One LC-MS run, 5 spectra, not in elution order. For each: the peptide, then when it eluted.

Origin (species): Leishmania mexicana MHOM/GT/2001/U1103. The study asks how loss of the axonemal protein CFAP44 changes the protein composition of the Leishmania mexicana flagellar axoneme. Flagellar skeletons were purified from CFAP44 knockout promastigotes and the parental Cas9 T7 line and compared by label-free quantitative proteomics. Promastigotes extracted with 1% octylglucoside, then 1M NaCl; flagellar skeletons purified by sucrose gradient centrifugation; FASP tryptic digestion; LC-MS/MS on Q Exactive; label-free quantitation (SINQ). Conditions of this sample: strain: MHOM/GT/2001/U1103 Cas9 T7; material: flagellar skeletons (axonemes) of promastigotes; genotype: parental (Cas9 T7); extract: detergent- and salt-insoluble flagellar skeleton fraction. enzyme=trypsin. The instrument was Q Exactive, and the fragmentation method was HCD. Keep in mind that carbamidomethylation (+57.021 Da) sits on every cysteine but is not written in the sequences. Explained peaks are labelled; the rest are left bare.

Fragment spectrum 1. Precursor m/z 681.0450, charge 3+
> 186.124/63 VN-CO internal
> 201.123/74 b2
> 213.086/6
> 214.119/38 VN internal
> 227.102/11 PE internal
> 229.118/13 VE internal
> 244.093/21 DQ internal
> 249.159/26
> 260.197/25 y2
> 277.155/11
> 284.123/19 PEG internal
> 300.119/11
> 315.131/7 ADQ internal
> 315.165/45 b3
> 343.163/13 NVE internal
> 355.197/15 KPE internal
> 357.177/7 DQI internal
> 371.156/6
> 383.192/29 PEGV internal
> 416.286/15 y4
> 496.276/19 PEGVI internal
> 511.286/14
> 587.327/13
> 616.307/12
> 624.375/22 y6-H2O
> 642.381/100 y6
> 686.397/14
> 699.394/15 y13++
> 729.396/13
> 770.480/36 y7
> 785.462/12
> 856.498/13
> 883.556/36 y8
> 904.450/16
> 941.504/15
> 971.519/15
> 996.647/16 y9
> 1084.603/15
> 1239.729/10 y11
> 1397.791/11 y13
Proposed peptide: TVNVETSADQILKPEGVIK
ID confidence: almost certain
Elution time: 52.2 minutes

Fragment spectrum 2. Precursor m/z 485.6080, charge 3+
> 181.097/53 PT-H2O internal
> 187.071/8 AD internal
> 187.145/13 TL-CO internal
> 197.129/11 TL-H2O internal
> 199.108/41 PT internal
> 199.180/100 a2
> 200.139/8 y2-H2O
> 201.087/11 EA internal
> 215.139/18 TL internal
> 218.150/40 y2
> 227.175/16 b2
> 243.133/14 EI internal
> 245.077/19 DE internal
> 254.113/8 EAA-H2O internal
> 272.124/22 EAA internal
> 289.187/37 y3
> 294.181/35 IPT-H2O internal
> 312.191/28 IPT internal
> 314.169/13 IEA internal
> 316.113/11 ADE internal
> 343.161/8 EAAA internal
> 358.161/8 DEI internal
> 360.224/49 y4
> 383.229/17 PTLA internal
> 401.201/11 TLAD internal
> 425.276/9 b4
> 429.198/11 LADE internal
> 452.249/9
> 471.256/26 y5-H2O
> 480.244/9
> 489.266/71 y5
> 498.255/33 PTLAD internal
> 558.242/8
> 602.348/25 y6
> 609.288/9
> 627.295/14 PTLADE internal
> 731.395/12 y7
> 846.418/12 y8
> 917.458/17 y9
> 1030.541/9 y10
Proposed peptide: LIPTLADEIEAAAK
ID confidence: almost certain
Elution time: 66.0 minutes

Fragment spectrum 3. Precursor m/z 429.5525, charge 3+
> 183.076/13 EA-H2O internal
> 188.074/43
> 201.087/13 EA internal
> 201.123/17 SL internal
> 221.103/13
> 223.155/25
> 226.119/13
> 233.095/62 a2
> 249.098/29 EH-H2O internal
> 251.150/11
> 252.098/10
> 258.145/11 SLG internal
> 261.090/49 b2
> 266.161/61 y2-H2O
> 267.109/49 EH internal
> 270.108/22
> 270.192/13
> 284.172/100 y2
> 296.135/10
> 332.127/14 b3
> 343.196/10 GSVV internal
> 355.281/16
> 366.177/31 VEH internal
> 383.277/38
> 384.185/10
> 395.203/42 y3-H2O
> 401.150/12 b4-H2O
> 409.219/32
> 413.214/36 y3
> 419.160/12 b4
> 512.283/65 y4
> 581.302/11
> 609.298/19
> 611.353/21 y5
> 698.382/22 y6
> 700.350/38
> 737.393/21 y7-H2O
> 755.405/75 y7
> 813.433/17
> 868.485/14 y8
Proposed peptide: MEASLGSVVEHK
ID confidence: almost certain
Probably co-isolated: ASHIDAAVHIGPHSFR, 4+, precursor 429.48. Ions: b3 296.135, b4 409.219, y6 700.350, y7 813.433
Elution time: 33.3 minutes

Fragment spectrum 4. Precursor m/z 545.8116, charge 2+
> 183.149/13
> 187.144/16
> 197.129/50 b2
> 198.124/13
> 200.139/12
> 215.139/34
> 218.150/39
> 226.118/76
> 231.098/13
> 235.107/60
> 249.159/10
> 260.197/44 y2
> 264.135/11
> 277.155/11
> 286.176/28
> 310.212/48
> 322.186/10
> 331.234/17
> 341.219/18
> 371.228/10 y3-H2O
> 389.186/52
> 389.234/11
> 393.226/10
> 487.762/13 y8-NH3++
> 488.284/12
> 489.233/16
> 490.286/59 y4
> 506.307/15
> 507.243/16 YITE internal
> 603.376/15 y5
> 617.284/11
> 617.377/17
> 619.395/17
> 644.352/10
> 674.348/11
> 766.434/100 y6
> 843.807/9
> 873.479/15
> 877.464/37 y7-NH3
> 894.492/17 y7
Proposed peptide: VPQYITEIK
ID confidence: almost certain
Elution time: 43.0 minutes

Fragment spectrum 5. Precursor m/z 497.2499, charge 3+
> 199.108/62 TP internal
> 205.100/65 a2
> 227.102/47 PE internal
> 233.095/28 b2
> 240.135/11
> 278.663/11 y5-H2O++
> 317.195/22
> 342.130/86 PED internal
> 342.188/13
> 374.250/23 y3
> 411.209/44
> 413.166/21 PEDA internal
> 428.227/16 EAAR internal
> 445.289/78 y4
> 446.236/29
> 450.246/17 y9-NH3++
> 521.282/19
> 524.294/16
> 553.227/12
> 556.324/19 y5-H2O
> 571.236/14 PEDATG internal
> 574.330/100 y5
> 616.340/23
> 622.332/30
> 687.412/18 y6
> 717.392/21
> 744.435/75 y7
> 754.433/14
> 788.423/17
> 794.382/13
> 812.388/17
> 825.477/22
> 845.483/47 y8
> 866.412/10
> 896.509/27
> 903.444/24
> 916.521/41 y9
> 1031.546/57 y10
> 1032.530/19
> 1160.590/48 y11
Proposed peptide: MTPEDATGLEAARK
ID confidence: almost certain
Elution time: 29.0 minutes